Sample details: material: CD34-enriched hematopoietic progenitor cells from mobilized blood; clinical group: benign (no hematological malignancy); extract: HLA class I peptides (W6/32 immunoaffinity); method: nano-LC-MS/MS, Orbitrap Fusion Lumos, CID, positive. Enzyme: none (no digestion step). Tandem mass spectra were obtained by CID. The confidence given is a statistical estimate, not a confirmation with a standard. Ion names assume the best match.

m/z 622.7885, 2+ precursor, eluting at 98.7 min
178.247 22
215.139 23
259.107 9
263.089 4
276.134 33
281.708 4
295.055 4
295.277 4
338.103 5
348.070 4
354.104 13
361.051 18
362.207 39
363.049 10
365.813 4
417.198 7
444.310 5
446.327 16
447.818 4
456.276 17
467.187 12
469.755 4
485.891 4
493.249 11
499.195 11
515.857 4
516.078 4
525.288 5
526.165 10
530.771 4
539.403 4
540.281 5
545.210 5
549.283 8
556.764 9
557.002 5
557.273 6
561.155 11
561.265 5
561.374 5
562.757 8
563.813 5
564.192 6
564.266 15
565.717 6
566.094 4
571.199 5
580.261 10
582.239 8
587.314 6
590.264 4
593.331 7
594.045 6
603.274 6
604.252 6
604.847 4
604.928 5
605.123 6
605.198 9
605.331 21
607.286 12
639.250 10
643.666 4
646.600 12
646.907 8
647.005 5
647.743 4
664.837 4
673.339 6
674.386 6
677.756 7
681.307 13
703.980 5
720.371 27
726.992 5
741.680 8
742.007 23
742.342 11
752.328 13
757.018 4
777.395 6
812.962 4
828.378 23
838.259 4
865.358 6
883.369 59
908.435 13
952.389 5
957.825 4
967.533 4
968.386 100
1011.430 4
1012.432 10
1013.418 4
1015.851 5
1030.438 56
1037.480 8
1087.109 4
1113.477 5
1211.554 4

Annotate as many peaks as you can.
b8 = 883.369; b9 = 1030.438; y3 = 362.207; y7 = 828.378; y2 = 215.139; b5 = 564.266; y6 = 681.307; b7 = 752.328; y4 = 493.249; b9-18 = 1012.432; b4 = 417.198; b6-18 = 603.274; b8-18 = 865.358

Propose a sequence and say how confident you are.
SLSEFGMMFPV - very strong

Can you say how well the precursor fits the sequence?
Expected m/z 622.7881; deviation +0.6 ppm.

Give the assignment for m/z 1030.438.
m/z 1030.438 = b9; the first 9 residues (SLSEFGMMF), charge 1+.